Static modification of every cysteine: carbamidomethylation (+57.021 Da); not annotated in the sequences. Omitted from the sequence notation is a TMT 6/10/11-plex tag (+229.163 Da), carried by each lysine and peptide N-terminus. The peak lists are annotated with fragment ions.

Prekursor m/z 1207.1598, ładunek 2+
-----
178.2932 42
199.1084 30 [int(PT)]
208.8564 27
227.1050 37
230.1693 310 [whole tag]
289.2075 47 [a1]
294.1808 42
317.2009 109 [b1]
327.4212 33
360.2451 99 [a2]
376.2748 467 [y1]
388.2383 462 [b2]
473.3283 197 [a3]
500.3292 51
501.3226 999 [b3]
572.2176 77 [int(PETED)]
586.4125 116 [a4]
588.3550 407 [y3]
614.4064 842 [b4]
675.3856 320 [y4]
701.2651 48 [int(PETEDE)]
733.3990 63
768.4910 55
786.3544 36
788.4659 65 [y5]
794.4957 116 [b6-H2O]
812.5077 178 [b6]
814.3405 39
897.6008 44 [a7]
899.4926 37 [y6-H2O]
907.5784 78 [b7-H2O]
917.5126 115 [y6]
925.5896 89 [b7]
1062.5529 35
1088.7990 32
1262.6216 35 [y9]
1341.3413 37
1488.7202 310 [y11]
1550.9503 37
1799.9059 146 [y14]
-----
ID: SALLPTIPETEDEISPDK
Probability correct: 99%
Mods: only the fixed ones; Formula: C101[13C]8H179N21[15N]2O37; Mass error: +0.4 ppm; Matched intensity: 91%; Bonds covered: 12 of 17; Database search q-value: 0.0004; From protein: Protein cereblon (Crbn, Q8C7D2); Residues whose order the peaks leave open: P5-T6, P8-E9, T10-D12, P16-D17

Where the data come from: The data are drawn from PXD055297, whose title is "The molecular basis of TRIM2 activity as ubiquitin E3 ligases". The study covers Homo sapiens and Mus musculus. Sample conditions: method: TMT isobaric labelling, high pH reversed-phase fractionation, nanoLC-MS/MS DDA; fraction: fraction 11. Digestion of the proteins employed trypsin. The data were collected using HCD fragmentation.